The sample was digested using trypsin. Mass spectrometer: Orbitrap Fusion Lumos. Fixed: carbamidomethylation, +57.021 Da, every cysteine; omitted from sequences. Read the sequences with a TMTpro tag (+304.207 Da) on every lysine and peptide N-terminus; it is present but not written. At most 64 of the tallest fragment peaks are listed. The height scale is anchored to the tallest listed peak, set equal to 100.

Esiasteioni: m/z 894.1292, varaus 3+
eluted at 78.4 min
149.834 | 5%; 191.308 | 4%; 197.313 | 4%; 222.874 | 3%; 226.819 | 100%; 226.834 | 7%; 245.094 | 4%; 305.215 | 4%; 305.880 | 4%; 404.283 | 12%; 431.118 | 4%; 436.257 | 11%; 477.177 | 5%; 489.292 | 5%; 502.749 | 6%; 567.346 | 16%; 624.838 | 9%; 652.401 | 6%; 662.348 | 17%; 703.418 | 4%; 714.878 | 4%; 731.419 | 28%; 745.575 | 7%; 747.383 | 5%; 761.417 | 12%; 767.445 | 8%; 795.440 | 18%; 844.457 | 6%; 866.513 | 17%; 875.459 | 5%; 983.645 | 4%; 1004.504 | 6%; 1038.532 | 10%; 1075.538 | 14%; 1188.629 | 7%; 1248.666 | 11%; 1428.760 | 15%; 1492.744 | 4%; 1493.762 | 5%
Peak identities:
305.215  whole tag
436.257  b(1)
624.838  y(12)^2
662.348  b(3)
761.417  b(4)
844.457  y(8)
875.459  b(5)
1004.504  b(6)
1038.532  y(10)
1075.538  b(7)
1188.629  b(8)
1248.666  y(12)
1428.760  y(14)-64
1492.744  y(14)
Candidate: MPEVNEAIPM[Oxidation]PLGHGALEIGER, 90%
Molecular formula: C110[13C]7H191N29[15N]2O36S2
Matched intensity: 31%
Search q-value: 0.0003
Measured neutral mass: 2679.366 Da
Order taken from the database: P2-E3, P9-M10, P11-L12, G13-H14, G15-R22